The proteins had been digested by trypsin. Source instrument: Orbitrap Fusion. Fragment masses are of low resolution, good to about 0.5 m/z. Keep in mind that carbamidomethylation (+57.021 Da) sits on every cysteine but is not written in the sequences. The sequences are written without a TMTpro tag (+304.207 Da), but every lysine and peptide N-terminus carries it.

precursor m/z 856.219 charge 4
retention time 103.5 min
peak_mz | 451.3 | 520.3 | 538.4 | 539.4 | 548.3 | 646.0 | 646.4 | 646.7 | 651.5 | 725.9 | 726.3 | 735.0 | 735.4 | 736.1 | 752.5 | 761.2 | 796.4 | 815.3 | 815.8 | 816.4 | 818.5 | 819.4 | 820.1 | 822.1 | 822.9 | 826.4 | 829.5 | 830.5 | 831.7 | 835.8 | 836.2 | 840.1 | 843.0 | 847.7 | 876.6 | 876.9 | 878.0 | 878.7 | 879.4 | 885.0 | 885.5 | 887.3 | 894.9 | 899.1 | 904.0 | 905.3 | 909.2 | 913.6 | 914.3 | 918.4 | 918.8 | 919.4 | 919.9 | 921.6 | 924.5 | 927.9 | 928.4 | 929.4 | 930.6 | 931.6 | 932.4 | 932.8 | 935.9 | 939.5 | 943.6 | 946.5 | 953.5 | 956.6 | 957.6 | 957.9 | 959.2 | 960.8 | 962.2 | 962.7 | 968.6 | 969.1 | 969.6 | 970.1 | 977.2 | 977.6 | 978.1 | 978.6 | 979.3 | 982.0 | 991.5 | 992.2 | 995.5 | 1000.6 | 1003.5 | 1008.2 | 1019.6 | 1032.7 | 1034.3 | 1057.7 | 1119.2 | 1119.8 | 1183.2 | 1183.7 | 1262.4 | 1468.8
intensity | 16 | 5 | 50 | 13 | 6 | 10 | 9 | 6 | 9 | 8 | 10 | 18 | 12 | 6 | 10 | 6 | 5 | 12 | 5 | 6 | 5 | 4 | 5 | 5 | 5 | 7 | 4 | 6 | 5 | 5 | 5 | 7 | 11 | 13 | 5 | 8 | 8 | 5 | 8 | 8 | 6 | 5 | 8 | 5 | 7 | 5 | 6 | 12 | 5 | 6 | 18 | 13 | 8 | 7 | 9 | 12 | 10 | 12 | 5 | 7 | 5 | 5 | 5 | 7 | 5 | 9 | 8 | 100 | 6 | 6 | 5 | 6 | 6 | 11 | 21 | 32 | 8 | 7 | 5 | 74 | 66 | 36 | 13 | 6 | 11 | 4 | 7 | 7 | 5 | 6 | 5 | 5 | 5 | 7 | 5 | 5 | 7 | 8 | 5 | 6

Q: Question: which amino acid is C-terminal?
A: K = lysine.

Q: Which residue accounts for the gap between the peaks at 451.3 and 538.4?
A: The gap equals 87.1 and corresponds to serine (S), which has a residue mass of 87.0.

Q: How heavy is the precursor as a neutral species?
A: The value is 3420.847 Da, the product of (m/z − 1.00728) and 4.

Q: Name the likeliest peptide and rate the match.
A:
- KAFCSFQIYTVPWQGTM[Oxidation]TLSK | near certain, 99%

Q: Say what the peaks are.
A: y1 451.3, y2 538.4, y3 651.5, y4 752.5, y6 1000.6, y7 1057.7, y10 1468.8, y10^2 735.0, b10^2 927.9, b11^2 977.6, y10-H2O^2 725.9, b11-H2O^2 968.6, y2 M+1 539.4

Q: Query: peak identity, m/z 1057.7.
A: m/z 1057.7: y7, the last 7 residues (GTMTLSK), charge 1+.

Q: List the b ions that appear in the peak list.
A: b10 and b11.

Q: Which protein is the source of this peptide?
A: Cystatin-C (CST3, O19092), residues 120 to 140; number of other genes with the same peptide: 1.

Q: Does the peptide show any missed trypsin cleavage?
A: 1 in total, after K1.